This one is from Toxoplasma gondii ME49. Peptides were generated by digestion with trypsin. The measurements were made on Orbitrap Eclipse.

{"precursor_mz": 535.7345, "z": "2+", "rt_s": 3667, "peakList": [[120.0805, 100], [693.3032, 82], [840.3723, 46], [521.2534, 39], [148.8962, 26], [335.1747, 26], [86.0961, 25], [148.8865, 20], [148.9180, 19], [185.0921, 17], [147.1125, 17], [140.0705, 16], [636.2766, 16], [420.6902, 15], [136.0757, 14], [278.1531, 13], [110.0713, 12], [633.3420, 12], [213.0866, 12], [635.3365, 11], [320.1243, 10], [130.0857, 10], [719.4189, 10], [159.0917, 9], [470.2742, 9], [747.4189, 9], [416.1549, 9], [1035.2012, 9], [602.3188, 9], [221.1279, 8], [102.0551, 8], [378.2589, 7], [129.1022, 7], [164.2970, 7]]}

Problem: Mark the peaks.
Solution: imm(F) = 120.0805, y6 = 693.3032, y7 = 840.3723, y4 = 521.2534, y3 = 335.1747, y1 = 147.1125, y5 = 636.2766, y7^2 = 420.6902, y2 = 278.1531, b2-H2O = 213.0866, int. FGD = 320.1243, y1-NH3 = 130.0857, imm(W) = 159.0917, int. GDWG = 416.1549, a1 = 102.0551, y1-H2O = 129.1022

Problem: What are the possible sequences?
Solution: ETFGDWGMK 99%

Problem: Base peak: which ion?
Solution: That's imm(F) at m/z 120.0805, in other words the immonium ion of phenylalanine.

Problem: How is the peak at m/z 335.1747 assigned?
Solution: mz=335.1747; ion=y3; description=the last 3 residues (GMK), charge 1+

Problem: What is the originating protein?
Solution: Uncharacterized protein (TGME49_217680, S8EUV4), residues 848 to 856.